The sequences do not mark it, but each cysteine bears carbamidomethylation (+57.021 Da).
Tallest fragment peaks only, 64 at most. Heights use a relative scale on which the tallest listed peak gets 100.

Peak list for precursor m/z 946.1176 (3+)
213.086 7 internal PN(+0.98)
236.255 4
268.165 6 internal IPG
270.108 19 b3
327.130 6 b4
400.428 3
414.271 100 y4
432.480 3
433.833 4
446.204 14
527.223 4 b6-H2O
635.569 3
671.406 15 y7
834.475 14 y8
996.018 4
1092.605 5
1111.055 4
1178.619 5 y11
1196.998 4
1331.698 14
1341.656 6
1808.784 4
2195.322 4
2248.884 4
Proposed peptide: GPN(+0.98)GFAAGVGAQHSQDYSAWYGSIPGLK [0.85]
Calculated mass: 2835.3253 Da; Precursor mass error: +2.0 ppm; Bonds covered: 6 of 27

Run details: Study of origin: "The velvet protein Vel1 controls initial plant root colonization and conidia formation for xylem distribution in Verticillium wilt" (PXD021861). Taxon: Verticillium dahliae JR2. Protease: trypsin. The mass spectrometer used for acquisition was Q Exactive HF. The peak lists were processed by MaxQuant, which moves fragments of known charge to their 1+ m/z.